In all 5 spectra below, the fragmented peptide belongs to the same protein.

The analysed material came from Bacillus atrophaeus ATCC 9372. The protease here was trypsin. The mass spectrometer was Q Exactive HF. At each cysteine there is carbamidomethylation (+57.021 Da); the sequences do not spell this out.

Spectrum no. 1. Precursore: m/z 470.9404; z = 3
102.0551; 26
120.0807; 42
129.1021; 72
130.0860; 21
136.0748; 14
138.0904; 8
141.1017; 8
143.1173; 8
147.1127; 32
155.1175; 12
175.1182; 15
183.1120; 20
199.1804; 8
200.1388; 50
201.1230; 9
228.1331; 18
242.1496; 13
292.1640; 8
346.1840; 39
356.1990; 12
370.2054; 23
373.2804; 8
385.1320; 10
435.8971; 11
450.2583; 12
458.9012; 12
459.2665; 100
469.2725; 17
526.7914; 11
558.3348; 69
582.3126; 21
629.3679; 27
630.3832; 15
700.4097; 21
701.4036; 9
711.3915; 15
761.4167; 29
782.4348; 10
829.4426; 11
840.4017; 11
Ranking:
1. LQQVIEAAVLNGR [secure]
Annotation:
imm E	102.0551
y1	175.1182
internal-QV-CO	200.1388
internal-QV	228.1331
b2	242.1496
y3	346.1840
b3	370.2054
y4	459.2665
b4	469.2725
y5	558.3348
y6	629.3679
y7	700.4097
b6	711.3915
b7	782.4348
y8	829.4426

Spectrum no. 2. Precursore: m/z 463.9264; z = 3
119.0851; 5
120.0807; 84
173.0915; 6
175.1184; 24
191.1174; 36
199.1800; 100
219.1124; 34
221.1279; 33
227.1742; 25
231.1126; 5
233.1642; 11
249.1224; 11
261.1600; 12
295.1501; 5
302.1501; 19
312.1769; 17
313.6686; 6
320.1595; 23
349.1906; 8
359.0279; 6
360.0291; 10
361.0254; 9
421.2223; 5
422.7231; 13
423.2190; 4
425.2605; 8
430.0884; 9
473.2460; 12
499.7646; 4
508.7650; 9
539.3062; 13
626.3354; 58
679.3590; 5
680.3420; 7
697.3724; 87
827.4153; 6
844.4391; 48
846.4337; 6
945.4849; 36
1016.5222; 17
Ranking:
1. IIFATFASNIHR [secure]
Annotation:
imm F	120.0807
internal-AT	173.0915
y1	175.1184
internal-FA-CO	191.1174
a2	199.1800
internal-FA	219.1124
internal-TF-CO	221.1279
b2	227.1742
internal-TF-H2O	231.1126
internal-IF-CO	233.1642
internal-TF	249.1224
internal-IF	261.1600
y2-NH3	295.1501
internal-FAT-H2O	302.1501
y2	312.1769
y5++	313.6686
internal-FAT	320.1595
y6++	349.1906
y7++	422.7231
y3	425.2605
y8++	473.2460
y9-H2O++	499.7646
y9++	508.7650
y4	539.3062
y5	626.3354
y6-H2O	679.3590
y6-NH3	680.3420
y6	697.3724
y7-NH3	827.4153
y7	844.4391
y8	945.4849
y9	1016.5222

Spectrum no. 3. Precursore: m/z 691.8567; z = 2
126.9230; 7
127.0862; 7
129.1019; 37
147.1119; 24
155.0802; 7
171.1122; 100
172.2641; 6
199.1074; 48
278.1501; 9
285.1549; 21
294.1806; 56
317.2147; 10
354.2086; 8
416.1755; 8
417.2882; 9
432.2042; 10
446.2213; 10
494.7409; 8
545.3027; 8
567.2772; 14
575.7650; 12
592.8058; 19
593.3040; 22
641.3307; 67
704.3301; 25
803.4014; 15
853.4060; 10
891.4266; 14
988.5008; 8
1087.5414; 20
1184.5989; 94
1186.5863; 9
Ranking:
1. TPPGNIVHTGDFK [secure]
Annotation:
internal-PG-CO	127.0862
y1-H2O	129.1019
y1	147.1119
internal-PG	155.0802
a2	171.1122
b2	199.1074
b3-H2O	278.1501
internal-GNI	285.1549
y2	294.1806
y5	567.2772
y11++	592.8058
y11++ 13C	593.3040
y12++	641.3307
y6	704.3301
y7	803.4014
y10	1087.5414
y11	1184.5989

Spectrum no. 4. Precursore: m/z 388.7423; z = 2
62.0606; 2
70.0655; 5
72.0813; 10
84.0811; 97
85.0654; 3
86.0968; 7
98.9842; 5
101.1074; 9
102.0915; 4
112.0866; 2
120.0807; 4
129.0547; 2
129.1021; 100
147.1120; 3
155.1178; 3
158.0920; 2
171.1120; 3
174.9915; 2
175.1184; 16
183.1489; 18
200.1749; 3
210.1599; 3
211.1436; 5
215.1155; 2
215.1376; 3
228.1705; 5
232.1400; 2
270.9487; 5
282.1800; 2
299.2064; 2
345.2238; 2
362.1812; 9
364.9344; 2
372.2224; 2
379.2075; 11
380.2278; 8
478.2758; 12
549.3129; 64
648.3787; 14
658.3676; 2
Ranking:
1. KVAVFGR [secure]
Annotation:
imm V	72.0813
imm K-NH3	84.0811
a1	101.1074
imm R-NH3	112.0866
imm F	120.0807
y1-NH3	158.0920
internal-VA	171.1120
y1	175.1184
a2	200.1749
b2-H2O	210.1599
b2-NH3	211.1436
y2-NH3	215.1155
b2	228.1705
y2	232.1400
b3-NH3	282.1800
b3	299.2064
y3-NH3	362.1812
y3	379.2075
p-NH3++	380.2278
y4	478.2758
y5	549.3129
y6	648.3787

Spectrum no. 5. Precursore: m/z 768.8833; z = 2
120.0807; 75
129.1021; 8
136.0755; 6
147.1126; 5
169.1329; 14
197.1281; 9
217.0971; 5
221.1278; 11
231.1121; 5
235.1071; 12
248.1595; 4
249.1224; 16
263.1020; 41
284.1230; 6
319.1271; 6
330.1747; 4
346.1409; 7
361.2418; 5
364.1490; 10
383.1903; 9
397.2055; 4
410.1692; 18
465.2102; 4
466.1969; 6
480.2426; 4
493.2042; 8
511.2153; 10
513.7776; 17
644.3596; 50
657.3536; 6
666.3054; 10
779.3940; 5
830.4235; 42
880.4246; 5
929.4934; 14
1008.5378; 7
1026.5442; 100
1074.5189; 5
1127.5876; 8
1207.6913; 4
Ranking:
1. FDFTPVGEPADLTK [secure]
Annotation:
imm F	120.0807
y1-H2O	129.1021
y1	147.1126
internal-PV-CO	169.1329
internal-PV	197.1281
internal-FT-CO	221.1278
internal-FT-H2O	231.1121
a2	235.1071
y2	248.1595
internal-FT	249.1224
b2	263.1020
internal-GEP	284.1230
internal-DFT-H2O	346.1409
y3	361.2418
internal-DFT	364.1490
internal-PVGE	383.1903
internal-PADL	397.2055
b3	410.1692
internal-PVGEP	480.2426
b4-H2O	493.2042
b4	511.2153
y10++	513.7776
y6	644.3596
y8	830.4235
y9	929.4934
y10-H2O	1008.5378
y10	1026.5442
y11	1127.5876

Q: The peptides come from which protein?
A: Ribonuclease J (rnj, A0ABM5LVU7).

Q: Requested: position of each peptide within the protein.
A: TPPGNIVHTGDFK (154-166), FDFTPVGEPADLTK (167-180), IIFATFASNIHR (226-237), LQQVIEAAVLNGR (238-250), KVAVFGR (251-257).

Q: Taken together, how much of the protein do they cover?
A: The protein has 555 residues and they cover 59 of them (11%).